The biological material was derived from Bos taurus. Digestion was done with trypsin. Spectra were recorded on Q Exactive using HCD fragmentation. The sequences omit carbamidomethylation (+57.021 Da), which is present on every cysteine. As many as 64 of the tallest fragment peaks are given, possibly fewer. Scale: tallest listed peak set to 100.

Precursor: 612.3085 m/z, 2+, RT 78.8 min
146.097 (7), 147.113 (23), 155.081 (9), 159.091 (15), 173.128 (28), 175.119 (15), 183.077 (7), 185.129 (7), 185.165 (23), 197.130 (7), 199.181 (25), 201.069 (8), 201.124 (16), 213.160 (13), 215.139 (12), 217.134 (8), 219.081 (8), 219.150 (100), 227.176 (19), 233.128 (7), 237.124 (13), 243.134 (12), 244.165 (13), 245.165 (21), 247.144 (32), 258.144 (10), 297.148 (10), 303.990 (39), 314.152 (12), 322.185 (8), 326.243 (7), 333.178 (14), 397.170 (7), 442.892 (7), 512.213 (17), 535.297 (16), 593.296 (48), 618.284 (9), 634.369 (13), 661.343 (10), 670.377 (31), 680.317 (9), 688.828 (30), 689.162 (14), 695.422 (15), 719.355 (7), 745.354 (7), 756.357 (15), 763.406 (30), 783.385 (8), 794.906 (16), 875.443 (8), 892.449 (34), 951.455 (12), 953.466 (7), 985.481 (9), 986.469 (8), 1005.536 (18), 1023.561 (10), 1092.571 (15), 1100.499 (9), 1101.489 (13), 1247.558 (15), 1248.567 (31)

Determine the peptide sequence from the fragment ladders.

Charge 2+ and m/z 612.3085 put the neutral mass of the precursor at 1222.602 Da.

y ladder, read from the C-terminal end, beginning with water plus a proton (19.018):
y1 175.119: +156.101 = R
y2 322.185: +147.066 = F
y4 535.297: +213.112 = tentatively G + R, or N + V, order unknown
y5 634.369: +99.072 = V
y6 763.406: +129.037 = E
y7 892.449: +129.043 = E
y8 1005.536: +113.087 = L/I
y9 1092.571: +87.035 = S
Delta mass, final y ion to intact peptide (MH+): 131.04 = M

That gives MSLEEV[213.112 Da]FR; these steps do not settle the rest. L = Leu or Ile.

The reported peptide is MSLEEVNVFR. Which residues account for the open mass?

- NV: calculated 213.111, observed 213.112
Whole peptide: calculated 1222.602 Da, measured 1222.602.

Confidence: 0.99
Fragment matches:
ion	m/z
y7	892.449
y6	763.406
y8	1005.536
y4	535.297
y1	175.119
y9	1092.571
y5	634.369
b3-H2O	314.152
b2	219.081
b2-H2O	201.069
y2	322.185